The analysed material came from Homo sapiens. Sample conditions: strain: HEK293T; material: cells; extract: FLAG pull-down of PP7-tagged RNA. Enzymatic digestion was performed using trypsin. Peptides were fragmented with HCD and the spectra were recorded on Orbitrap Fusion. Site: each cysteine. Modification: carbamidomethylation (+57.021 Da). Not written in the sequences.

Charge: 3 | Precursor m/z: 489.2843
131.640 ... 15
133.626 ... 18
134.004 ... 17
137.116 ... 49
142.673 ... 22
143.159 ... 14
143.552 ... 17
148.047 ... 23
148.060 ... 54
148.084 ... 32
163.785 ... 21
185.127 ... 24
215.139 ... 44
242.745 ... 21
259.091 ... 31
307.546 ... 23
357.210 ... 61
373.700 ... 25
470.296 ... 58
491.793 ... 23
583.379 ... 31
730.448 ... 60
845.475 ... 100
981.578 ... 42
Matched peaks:
ion	m/z
y1	185.13
y3	357.21
y4	470.30
y5	583.38
y6	730.45
y7	845.48
y8	981.58
a2	215.14
int. EE	259.09
Call: IEEIK(+8.01)DFLLTAR(+10.01) (0.99)
Modifications: a heavy SILAC label on K5 and a heavy SILAC label on R12
Share of listed intensity explained: 55%
Residues the ladder does not order: I1-I4, T10-A11